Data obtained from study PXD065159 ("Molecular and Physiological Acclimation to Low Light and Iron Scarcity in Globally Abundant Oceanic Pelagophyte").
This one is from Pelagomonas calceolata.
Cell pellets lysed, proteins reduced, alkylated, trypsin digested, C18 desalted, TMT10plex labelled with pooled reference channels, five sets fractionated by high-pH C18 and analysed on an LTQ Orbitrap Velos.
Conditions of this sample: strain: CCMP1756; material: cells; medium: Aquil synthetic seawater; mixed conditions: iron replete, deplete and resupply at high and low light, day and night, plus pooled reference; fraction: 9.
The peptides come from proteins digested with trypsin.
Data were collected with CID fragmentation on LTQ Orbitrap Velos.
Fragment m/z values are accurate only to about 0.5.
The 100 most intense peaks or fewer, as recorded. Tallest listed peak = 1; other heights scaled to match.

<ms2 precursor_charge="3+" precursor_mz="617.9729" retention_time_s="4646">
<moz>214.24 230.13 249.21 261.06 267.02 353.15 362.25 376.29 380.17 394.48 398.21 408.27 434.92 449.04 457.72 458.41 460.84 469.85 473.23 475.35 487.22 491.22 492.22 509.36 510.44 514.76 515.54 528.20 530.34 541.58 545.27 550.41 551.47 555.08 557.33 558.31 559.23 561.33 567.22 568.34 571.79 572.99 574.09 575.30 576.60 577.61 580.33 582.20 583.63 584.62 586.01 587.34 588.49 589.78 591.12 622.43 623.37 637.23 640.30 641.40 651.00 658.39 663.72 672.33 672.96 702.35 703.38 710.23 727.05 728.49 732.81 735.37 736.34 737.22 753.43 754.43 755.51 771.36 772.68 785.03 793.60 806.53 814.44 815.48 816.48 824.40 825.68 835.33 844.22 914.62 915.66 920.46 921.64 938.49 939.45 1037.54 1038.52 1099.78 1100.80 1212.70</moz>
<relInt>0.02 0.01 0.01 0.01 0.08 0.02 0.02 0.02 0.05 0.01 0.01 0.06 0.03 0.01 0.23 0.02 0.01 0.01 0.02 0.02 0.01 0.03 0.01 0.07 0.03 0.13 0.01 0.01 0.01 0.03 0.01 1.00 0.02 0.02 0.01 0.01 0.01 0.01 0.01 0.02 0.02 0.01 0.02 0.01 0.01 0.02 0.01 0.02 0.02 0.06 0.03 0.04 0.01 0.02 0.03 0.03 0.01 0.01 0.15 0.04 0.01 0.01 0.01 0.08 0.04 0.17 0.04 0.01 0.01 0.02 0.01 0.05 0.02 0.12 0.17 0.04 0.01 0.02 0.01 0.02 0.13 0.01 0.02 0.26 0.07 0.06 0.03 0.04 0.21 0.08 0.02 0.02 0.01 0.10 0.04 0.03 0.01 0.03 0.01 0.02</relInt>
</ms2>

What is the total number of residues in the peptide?
It has 15 residues.

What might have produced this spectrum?
(tmt)-ANDGDIVNAIMELTM(ox)
Estimated probability: 0.99
Next best: none

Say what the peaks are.
267.02 = y2 +TM(ox), 380.17 = y3 +L, 509.36 = y4 +E, 640.30 = y5 +M, 753.43 = y6 +I, 824.40 = y7 +A, 938.49 = y8 +N, 1037.54 = y9 +V, 587.34 = b4, 702.35 = b5 +D, 815.48 = b6 +I, 914.62 = b7 +V, 457.72 = b7(2+), 514.76 = b8(2+) +N, 550.41 = b9(2+) +A, 1212.70 = b10 +I, 672.33 = b11(2+) +M, 737.22 = b12(2+) +E, 793.60 = b13(2+) +L, 844.22 = b14(2+) +T, 491.22 = y4-H2O, 735.37 = y6-H2O, 920.46 = y8-H2O, 492.22 = y4-H2O isotope, 510.44 = y4 isotope, 588.49 = b4 isotope, 641.40 = y5 isotope, 703.38 = b5 isotope, 736.34 = y6-H2O isotope, 754.43 = y6 isotope, 816.48 = b6 isotope, 915.66 = b7 isotope, 921.64 = y8-H2O isotope, 939.45 = y8 isotope, 1038.52 = y9 isotope

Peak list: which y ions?
y2, y3, y4, y5, y6, y7, y8 and y9.

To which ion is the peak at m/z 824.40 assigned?
At m/z 824.40: y7, corresponding to the last 7 residues (AIMELTM), charge 1+.

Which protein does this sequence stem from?
NAC-A/B domain-containing protein (PCAL00307_LOCUS13671, A0A7S3ZZ93), residues 185 to 199.

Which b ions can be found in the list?
b4, b5, b6, b7, b8, b9, b10, b11, b12, b13 and b14.